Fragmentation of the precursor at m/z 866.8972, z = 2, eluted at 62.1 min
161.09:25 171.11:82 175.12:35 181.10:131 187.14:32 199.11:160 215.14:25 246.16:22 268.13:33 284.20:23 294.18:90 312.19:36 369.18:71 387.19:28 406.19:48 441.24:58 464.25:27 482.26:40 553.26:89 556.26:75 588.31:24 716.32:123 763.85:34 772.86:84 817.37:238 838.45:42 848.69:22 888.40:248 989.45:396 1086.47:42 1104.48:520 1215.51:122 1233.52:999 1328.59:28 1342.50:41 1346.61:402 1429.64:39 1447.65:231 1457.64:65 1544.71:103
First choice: TSPLTEDTATYFC(cam)AR
Probability correct: 75%
Other contenders: none in contention
Fragment annotation: [(175.12, "y1"), (246.16, "y2"), (406.19, "y3"), (553.26, "y4"), (716.32, "y5"), (817.37, "y6"), (888.40, "y7"), (989.45, "y8"), (1104.48, "y9"), (1233.52, "y10"), (1447.65, "y12"), (1544.71, "y13"), (772.86, "y13++"), (1086.47, "y9-H2O"), (1215.51, "y10-H2O"), (1429.64, "y12-H2O"), (763.85, "y13-H2O++"), (268.13, "b3-H2O"), (482.26, "b5-H2O"), (161.09, "a2"), (187.14, "int LT-CO"), (215.14, "int LT"), (294.18, "int PLT-H2O"), (312.19, "int PLT"), (441.24, "int PLTE"), (556.26, "int PLTED")]

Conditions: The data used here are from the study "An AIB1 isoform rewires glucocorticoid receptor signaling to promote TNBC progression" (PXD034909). Organism(s): Homo sapiens. The sample: strain: HEK-293T; material: cells; genotype: transient overexpression of murine AIB1 exon 5 skipped isoform (AIB1∆5); time: 24 h after transfection; treatment: pull-down with anti-AIB1 antibody; extract: AIB1 immunoprecipitate. Digested with trypsin. Note that the data were acquired on Orbitrap Fusion Lumos with HCD fragmentation.